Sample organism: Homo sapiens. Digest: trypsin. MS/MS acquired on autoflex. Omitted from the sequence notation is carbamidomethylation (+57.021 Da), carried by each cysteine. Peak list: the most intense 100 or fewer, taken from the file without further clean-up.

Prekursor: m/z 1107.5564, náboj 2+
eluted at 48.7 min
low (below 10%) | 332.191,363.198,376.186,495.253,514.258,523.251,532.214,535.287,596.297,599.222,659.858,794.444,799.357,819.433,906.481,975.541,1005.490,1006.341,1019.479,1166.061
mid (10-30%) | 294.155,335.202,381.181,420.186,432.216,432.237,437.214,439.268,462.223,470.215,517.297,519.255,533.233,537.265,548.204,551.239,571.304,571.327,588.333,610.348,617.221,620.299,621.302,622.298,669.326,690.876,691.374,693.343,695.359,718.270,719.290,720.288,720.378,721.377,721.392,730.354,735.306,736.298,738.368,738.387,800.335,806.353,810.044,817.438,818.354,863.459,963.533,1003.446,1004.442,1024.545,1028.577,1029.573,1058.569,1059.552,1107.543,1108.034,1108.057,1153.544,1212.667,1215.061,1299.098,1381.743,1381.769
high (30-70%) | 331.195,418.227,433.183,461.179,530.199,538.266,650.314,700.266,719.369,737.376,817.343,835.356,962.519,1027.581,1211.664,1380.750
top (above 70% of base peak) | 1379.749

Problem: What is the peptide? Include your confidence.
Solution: PS(ph)PVSSTVPAPSPLSAAAVSPSK (confident)

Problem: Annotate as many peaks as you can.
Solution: 331.195 [y3], 363.198 [b4-H3PO4], 418.227 [y4], 433.183 [a4], 461.179 [b4], 517.297 [y5], 530.199 [b5-H2O], 537.265 [b6-H3PO4], 548.204 [b5], 571.304 [y6-NH3], 588.333 [y6], 617.221 [b6-H2O], 718.270 [b7-H2O], 736.298 [b7], 737.376 [b8-H3PO4], 817.343 [b8-H2O], 817.438 [y9], 835.356 [b8], 975.541 [y21++], 1003.446 [b10], 1027.581 [y11], 1028.577 [y11 isotope], 1058.569 [p-H3PO4++], 1211.664 [y13], 1212.667 [y13 isotope], 1379.749 [y15], 1380.750 [y15 isotope], 1381.743 [y15 2nd isotope]